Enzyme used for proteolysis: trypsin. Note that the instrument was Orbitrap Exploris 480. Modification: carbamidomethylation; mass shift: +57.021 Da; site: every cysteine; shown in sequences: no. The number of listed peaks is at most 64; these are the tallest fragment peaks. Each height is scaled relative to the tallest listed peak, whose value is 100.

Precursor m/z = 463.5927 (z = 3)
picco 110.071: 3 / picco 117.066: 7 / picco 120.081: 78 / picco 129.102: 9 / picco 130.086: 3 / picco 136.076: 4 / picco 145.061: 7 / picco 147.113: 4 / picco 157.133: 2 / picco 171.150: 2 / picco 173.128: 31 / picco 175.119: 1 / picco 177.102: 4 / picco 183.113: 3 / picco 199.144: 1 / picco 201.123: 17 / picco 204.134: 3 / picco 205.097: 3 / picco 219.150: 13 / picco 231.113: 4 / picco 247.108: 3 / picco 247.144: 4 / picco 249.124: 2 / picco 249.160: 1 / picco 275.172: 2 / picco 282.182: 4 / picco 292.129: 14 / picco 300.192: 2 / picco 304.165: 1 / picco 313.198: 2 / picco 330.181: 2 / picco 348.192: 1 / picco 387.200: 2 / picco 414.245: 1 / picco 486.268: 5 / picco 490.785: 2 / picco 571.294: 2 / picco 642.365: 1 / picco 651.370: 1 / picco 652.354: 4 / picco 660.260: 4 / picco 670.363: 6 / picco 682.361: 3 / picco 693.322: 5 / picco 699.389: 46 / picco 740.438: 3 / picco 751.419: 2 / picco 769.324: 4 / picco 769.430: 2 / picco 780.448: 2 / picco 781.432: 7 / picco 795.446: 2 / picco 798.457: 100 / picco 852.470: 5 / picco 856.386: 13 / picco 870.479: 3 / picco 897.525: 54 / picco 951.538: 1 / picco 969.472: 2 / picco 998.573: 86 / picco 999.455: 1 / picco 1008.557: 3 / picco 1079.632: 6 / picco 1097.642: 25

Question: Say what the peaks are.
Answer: 147.113 (y1), 204.134 (y2), 275.172 (y3), 486.268 (y5), 642.365 (y6), 699.389 (y7), 798.457 (y8), 897.525 (y9), 998.573 (y10), 1097.642 (y11), 651.370 (y13++), 145.061 (b2), 292.129 (b3), 129.102 (y1-H2O), 130.086 (y1-NH3), 682.361 (y7-NH3), 781.432 (y8-NH3), 490.785 (y10-H2O++), 1079.632 (y11-H2O), 117.066 (a2), 171.150 (int. VV-CO), 173.128 (int. VT-CO), 177.102 (int. GF-CO), 183.113 (int. VT-H2O), 199.144 (int. VV), 201.123 (int. VT), 205.097 (int. GF), 219.150 (int. FV-CO), 247.144 (int. FV), 282.182 (int. VTV-H2O), 300.192 (int. VTV), 304.165 (int. GFV), 313.198 (int. VGR), 330.181 (int. FVT-H2O), 348.192 (int. FVT), 120.081 (immonium F)

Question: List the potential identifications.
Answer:
  SGFVTVVGRPNAGK [99%]

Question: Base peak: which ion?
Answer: The signal at m/z 798.457 is annotated y8: the last 8 residues (VGRPNAGK), charge 1+.

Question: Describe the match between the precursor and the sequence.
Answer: theoretical_mz=463.5930; error=-0.7 ppm.

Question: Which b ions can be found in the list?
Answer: b2 and b3.

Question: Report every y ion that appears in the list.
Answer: y1, y2, y3, y5, y6, y7, y8, y9, y10, y11 and y13.